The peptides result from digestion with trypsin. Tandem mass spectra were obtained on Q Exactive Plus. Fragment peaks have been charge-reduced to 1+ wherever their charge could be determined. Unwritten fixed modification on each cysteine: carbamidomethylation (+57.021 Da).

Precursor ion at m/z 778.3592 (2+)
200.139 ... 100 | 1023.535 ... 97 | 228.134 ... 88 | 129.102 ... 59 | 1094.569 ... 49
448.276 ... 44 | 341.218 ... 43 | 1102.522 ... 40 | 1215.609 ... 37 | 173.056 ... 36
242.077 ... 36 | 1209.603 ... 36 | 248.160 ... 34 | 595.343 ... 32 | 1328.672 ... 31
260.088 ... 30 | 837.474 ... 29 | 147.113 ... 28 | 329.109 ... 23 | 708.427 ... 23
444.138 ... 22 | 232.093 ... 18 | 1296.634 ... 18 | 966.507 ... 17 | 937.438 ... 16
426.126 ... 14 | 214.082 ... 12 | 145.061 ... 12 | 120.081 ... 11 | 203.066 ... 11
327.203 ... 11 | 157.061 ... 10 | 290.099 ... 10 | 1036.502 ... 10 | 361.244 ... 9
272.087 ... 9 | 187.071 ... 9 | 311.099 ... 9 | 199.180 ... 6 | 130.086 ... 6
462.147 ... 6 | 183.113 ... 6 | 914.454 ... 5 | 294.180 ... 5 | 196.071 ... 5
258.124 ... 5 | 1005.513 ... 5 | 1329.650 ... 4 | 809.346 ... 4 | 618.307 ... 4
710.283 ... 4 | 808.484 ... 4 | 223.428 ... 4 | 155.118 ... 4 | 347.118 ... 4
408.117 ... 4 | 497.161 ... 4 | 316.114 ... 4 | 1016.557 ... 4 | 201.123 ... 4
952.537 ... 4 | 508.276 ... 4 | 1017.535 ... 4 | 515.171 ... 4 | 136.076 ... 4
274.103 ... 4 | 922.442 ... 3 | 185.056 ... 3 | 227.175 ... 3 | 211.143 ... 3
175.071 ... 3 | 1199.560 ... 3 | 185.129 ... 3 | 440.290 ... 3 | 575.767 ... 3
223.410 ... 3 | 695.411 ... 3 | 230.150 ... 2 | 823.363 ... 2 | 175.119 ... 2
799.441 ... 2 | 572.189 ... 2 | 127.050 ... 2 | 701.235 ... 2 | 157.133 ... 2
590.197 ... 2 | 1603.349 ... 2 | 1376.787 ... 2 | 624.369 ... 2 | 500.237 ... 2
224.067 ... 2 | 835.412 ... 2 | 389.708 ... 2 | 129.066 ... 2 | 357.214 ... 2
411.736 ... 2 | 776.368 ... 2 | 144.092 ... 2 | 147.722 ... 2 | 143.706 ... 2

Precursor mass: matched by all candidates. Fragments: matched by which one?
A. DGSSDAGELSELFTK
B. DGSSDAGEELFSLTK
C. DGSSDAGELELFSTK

Choice B (DGSSDAGEELFSLTK).

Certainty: 0.99
Annotated peaks:
  1023.535 y9
  129.102 y1-H2O
  1094.569 y10
  448.276 y4
  173.056 b2
  242.077 b3-H2O
  1209.603 y11
  248.160 y2
  595.343 y5
  260.088 b3
  837.474 y7
  147.113 y1
  329.109 b4-H2O
  708.427 y6
  444.138 b5-H2O
  232.093 a3
  1296.634 y12
  966.507 y8
  145.061 a2
  120.081 Imm-F
  203.066 int. SD
  157.061 int. SS-H2O
  290.099 int. SSD
  361.244 y3
  272.087 int. SSD-H2O
  187.071 int. DA
  130.086 y1-NH3
  462.147 b5
  183.113 int. SL-H2O
  1005.513 y9-H2O
  347.118 b4
  316.114 int. GEE
  201.123 int. SL
  515.171 b6-H2O
  274.103 int. SDA
  185.056 int. SD-H2O
  175.071 int. SS
  230.150 y2-H2O
  572.189 b7-H2O
  701.235 b8-H2O
  590.197 b7
  129.066 int. AG